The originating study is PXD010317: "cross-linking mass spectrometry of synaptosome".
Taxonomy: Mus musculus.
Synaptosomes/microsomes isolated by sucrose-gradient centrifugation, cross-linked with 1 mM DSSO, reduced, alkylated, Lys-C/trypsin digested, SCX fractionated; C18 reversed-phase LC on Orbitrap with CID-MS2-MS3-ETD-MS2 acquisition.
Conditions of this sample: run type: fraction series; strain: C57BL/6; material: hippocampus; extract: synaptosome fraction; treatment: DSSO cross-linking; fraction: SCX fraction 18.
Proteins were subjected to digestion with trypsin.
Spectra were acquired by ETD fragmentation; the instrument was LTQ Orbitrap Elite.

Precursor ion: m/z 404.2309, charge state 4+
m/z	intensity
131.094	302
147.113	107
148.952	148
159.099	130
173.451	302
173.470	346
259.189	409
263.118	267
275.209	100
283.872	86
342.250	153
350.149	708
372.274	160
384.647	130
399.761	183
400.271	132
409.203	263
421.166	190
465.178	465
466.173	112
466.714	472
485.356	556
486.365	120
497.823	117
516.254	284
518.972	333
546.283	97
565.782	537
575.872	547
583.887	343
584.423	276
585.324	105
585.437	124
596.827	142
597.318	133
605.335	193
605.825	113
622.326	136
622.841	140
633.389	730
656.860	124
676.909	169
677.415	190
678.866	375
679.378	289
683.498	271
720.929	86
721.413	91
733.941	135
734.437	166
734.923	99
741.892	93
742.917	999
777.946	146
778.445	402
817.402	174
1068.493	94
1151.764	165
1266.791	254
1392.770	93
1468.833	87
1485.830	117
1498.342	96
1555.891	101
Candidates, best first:
- MNSDRVPDVVLIKK (confident, 99%)
Modified residues: none
Chemical formula: C70H124N20O21S
Theoretical neutral mass: 1612.8971 Da
Precursor error: -1.6 ppm
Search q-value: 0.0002
Order not shown by the fragments: V6-P7
Fragment ions: {"147.113": "y1", "275.209": "y2", "131.094": "z1", "259.189": "z2", "372.274": "z3", "485.356": "z4", "584.423": "z5", "683.498": "z6", "342.250": "z6²⁺", "399.761": "z7²⁺", "497.823": "z9²⁺", "575.872": "z10²⁺", "633.389": "z11²⁺", "676.909": "z12²⁺", "733.941": "z13²⁺", "263.118": "c2", "350.149": "c3", "465.178": "c4", "817.402": "c7", "409.203": "c7²⁺", "466.714": "c8²⁺", "516.254": "c9²⁺", "565.782": "c10²⁺", "622.326": "c11²⁺", "678.866": "c12²⁺", "742.917": "c13²⁺", "486.365": "z4+H", "585.437": "z5+H", "677.415": "z12²⁺ isotope", "734.437": "z13²⁺ isotope"}